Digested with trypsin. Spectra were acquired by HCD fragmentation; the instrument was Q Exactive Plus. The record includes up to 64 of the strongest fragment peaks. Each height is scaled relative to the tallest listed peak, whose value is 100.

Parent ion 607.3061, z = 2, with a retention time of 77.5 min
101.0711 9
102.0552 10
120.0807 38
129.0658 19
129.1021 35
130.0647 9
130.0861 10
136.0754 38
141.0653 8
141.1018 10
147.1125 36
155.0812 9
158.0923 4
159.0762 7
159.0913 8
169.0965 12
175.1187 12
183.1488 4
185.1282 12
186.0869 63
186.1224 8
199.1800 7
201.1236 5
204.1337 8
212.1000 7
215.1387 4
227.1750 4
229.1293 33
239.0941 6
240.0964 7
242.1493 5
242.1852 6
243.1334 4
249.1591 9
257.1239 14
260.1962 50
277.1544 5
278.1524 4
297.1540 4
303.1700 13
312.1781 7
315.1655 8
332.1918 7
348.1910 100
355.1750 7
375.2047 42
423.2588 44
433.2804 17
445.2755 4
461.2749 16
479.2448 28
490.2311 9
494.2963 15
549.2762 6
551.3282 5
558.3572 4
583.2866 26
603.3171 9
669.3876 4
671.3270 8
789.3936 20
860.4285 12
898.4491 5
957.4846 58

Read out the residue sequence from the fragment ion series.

The uncharged mass of the precursor at m/z 607.3061 (2+) is 1212.598 Da.

y ions in order from the C-terminus, measured from water plus a proton (19.018):
y1 147.1125: +128.0947 = K
y2 278.1524: +131.0399 = M
y3 375.2047: +97.0523 = P
y4 490.2311: +115.0264 = D
y5 603.3171: +113.0860 = L/I
y6 789.3936: +186.0765 = W
y7 860.4285: +71.0349 = A
y8 957.4846: +97.0561 = P
From the final y ion to the whole peptide (MH+): 256.12 = tentatively Q + Q

b series, N-terminal end first, starting from the mass of a proton (1.007):
b ion 129.0658: +128.0585 = a gap that may be Q, or A + G (this step gives no order)
b ion 186.0869: +57.0211 = G
b ion 257.1239: +71.0370 = A

From these steps alone: <128.0585>GAPAWLDPMK. L stands for leucine or isoleucine, which have the same mass.

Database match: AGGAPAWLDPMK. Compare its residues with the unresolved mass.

128.0585 Da is AG, whose residues add up to 128.059.
Calculated mass 1212.596 Da; observed 1212.598 Da.

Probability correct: 99%
Explained peaks: 186.09 b3, 957.48 y8, 375.20 y3, 147.11 y1, 129.10 y1-H2O, 229.13 a4, 479.24 y8(2+), 583.29 PAWLD internal, 789.39 y6, 129.07 b2, 257.12 b4, 860.43 y7, 130.09 y1-NH3, 101.07 a2, 603.32 y5, 490.23 y4, 159.09 imm W, 355.18 PAW internal, 158.09 a3, 297.15 GAPA internal, 278.15 y2